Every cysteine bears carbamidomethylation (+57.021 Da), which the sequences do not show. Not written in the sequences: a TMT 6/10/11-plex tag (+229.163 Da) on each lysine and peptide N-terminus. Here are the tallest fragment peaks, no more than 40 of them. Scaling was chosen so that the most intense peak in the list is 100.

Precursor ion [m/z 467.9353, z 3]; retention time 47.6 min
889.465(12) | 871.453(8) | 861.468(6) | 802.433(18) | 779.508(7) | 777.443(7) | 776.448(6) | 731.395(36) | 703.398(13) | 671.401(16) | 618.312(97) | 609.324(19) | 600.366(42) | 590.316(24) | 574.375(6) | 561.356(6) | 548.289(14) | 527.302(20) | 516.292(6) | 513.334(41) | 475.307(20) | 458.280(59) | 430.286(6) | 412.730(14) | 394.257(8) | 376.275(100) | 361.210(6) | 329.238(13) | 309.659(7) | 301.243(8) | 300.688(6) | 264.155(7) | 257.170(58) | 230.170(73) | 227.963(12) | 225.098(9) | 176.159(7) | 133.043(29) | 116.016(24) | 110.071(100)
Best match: VECLASHK (99%)
Chemical formula: C55[13C]8H106N14[15N]2O17S | Calculated monoisotopic mass: 1400.7852 Da | Bond coverage: 7 of 7 | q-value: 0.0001 | Taxon: Drosophila melanogaster | Neutral mass: 1400.784 Da | Order not fixed by the main ion series: none
Explained peaks:
y1 +K: 376.275
y2 +H: 513.334
y2(2+): 257.170
y3 +S: 600.366
y3(2+): 300.688
y4 +A: 671.401
b1 +V: 329.238
b2 +E: 458.280
b3 +C: 618.312
b4 +L: 731.395
b5 +A: 802.433
b6 +S: 889.465
b6-H2O: 871.453
a1: 301.243
a2: 430.286
a3: 590.316
a4: 703.398
a6: 861.468
internal SH: 225.098
Imm-H: 110.071
Imm-C(cam): 133.043
intact tag: 230.170

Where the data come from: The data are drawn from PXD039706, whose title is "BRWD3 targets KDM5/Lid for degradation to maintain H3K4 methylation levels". Taxonomy: Drosophila melanogaster. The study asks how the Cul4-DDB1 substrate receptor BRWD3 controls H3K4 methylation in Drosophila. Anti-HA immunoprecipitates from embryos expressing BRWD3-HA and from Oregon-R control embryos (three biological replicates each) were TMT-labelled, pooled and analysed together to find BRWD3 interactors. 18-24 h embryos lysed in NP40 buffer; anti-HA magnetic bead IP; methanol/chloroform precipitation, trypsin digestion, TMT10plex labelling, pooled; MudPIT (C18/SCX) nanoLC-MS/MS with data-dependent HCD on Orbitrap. Experimental condition: material: embryos; time: 18-24 h after egg laying; extract: anti-HA immunoprecipitation; mixed conditions: BRWD3-HA IP and Oregon-R control IP, 3 replicates each. Cleavage enzyme: trypsin. Instrument = Orbitrap Fusion; fragmentation = HCD.